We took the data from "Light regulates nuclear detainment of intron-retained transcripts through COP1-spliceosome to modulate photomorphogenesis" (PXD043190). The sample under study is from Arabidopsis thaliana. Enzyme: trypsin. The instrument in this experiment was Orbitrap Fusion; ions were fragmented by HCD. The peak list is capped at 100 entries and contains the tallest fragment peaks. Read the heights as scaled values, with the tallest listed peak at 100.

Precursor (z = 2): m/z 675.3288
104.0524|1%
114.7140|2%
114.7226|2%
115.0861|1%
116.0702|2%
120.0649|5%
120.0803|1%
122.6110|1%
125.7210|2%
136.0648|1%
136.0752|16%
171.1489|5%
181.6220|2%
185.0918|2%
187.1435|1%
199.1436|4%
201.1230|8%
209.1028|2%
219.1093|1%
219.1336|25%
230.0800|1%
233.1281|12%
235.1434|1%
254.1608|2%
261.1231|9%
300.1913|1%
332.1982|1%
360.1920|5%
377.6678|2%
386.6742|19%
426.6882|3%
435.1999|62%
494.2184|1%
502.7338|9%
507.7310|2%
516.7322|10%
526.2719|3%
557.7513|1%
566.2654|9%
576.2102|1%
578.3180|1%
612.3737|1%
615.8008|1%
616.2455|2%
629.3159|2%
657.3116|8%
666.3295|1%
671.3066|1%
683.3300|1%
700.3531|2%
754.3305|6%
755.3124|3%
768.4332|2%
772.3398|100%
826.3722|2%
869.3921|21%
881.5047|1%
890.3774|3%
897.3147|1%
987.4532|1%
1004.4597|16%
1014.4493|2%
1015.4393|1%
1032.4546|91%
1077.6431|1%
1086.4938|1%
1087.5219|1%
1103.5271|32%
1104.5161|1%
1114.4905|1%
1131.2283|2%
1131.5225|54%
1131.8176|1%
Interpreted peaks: 120.0649 -> y1 +T, 219.1336 -> y2 +V, 578.3180 -> y5 +PYV, 254.1608 -> b2 +RP, 526.2719 -> b5 +ASN, 657.3116 -> b6 +M, 772.3398 -> b7 +D, 386.6742 -> b7 2+, 869.3921 -> b8 +P, 435.1999 -> b8 2+, 1032.4546 -> b9 +Y, 516.7322 -> b9 2+, 1131.5225 -> b10 +V, 566.2654 -> b10 2+, 615.8008 -> b11 2+ +V, 201.1230 -> y2-H2O, 300.1913 -> y3-H2O, 754.3305 -> b7-H2O, 755.3124 -> b7-NH3, 377.6678 -> b7-H2O 2+, 426.6882 -> b8-NH3 2+, 1014.4493 -> b9-H2O, 507.7310 -> b9-H2O 2+, 1114.4905 -> b10-NH3, 557.7513 -> b10-NH3 2+, 629.3159 -> a6, 1004.4597 -> a9, 1103.5271 -> a10, 666.3295 -> parent-H2O 2+, 171.1489 -> internal-VV-CO, 199.1436 -> internal-VV, 233.1281 -> internal-PY-CO, 261.1231 -> internal-PY, 360.1920 -> internal-PYV, 104.0524 -> imm(M), 136.0752 -> imm(Y)
Peptide: RPASNMDPYVVT (0.99)
Modifications: none
Formula: C58H92N16O19S
Calculated monoisotopic mass: 1348.6445 Da
Explained intensity: 90%
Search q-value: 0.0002
Peptide ends: one end was not made by the enzyme
Residues whose order the peaks leave open: R1-P2, A3-N5